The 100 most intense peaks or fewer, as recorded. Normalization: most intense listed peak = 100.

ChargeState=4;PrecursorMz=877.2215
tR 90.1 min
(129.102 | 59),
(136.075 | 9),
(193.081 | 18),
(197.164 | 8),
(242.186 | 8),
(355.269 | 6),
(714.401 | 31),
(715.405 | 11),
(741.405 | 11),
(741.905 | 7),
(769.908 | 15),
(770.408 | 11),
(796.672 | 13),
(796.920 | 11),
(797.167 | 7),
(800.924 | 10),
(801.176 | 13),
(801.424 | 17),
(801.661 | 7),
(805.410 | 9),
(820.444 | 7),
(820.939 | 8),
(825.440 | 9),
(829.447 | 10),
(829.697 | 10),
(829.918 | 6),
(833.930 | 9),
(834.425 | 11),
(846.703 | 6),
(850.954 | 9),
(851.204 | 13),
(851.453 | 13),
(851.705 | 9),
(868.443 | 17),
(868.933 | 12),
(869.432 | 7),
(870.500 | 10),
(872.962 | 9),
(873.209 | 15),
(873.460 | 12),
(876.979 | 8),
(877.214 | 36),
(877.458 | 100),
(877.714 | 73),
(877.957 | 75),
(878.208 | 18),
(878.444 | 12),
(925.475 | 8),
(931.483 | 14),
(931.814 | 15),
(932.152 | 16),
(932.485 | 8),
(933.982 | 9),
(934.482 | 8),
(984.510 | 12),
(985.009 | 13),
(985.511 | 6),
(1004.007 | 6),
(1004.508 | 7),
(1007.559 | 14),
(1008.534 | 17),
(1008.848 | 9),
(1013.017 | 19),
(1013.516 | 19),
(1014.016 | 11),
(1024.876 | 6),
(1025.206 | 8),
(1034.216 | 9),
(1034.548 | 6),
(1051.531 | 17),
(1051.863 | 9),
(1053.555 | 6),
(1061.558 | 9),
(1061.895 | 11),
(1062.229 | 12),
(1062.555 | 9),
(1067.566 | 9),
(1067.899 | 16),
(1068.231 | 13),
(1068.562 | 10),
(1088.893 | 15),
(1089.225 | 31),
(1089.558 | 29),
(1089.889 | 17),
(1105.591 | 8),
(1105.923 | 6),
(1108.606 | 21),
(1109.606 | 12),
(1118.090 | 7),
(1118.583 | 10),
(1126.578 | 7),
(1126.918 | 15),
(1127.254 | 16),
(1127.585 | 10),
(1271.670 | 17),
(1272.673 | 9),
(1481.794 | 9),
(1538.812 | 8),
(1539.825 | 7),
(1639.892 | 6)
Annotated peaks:
mz,ion
193.081,y2
714.401,y7
870.500,y8
1007.559,y9
1108.606,y10
1271.670,y11
1481.794,y13
741.405,y13 2+
1639.892,y15
820.444,y15 2+
1088.893,y30 3+
1126.578,y31 3+
242.186,b2
355.269,b3
1538.812,b13
769.908,b13 2+
805.410,b14 2+
833.930,b15 2+
933.982,b17 2+
984.510,b18 2+
1013.017,b19 2+
1061.558,b20 2+
1118.090,b21 2+
931.483,b25 3+
1067.566,b29 3+
868.443,b16-H2O 2+
868.933,b16-NH3 2+
925.475,b17-NH3 2+
1004.007,b19-H2O 2+
872.962,parent-NH3 4+
877.214,parent 4+
136.075,Y immonium
715.405,y7 iso1
741.905,y13 2+ iso1
770.408,b13 2+ iso1
820.939,y15 2+ iso1
834.425,b15 2+ iso1
869.432,b16-NH3 2+ iso1
873.209,parent-NH3 4+ iso1
873.460,parent-NH3 4+ iso2
877.458,parent 4+ iso1
877.714,parent 4+ iso2
877.957,parent 4+ iso3
931.814,b25 3+ iso1
932.152,b25 3+ iso2
932.485,b25 3+ iso3
934.482,b17 2+ iso1
985.009,b18 2+ iso1
985.511,b18 2+ iso2
1004.508,b19-H2O 2+ iso1
1013.516,b19 2+ iso1
1014.016,b19 2+ iso2
1067.899,b29 3+ iso1
1068.231,b29 3+ iso2
1068.562,b29 3+ iso3
1089.225,y30 3+ iso1
1089.558,y30 3+ iso2
1089.889,y30 3+ iso3
1109.606,y10 iso1
1118.583,b21 2+ iso1
1126.918,y31 3+ iso1
1127.254,y31 3+ iso2
1127.585,y31 3+ iso3
1272.673,y11 iso1
1539.825,b13 iso1
Rank 1: KLLEGEETRFSTFAGSITGPLYTHRPPITISS - 0.90
Calculated mass: 3504.8253 Da | Precursor error: +9.0 ppm | Bond coverage: 17 of 31 | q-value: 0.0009 | Species: Homo sapiens | Measured neutral mass: 3504.857 Da

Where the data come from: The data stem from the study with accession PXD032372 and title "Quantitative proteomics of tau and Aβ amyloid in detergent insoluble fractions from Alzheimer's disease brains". This sample is of Homo sapiens origin. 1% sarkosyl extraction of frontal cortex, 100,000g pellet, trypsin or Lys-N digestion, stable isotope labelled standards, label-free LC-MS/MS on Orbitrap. The sample: material: frontal cortex; clinical group: Alzheimer's disease. Digestion enzyme: Lys-N. Instrument and fragmentation method: Orbitrap Eclipse, HCD.